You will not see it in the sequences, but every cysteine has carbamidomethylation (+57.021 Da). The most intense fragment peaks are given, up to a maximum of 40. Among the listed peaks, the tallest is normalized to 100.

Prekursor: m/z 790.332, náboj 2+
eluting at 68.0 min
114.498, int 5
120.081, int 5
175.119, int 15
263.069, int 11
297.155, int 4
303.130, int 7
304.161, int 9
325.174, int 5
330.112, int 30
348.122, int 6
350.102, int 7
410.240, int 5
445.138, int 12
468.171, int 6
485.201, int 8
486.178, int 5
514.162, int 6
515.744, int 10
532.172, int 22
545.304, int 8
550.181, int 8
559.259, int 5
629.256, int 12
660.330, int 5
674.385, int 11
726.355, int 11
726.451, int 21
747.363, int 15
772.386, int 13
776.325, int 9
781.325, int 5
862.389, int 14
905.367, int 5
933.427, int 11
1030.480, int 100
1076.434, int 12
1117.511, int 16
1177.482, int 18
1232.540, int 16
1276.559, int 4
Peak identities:
1030.480  y9
330.112  b3-H2O
532.172  b5-H2O
1232.540  y11
1117.511  y10
175.119  y1
747.363  y6
862.389  y7
445.138  b4-H2O
263.069  M(+15.99)D internal
933.427  y8
515.744  y9^2+
304.161  y2
550.181  b5
545.304  y4
350.102  M(+15.99)DS internal
348.122  b3
781.325  p-H2O^2+
660.330  y5
559.259  y10^2+
Proposed sequence: EAM(+15.99)DSPADSDQIER
Match confidence: 99%
Backbone bonds with an ion: 10 of 13; Order taken from the database: E1-M3, Q11-I12

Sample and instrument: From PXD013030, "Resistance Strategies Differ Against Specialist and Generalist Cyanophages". The proteins underwent trypsin digestion. The instrument in this experiment was Q Exactive; ions were fragmented by HCD.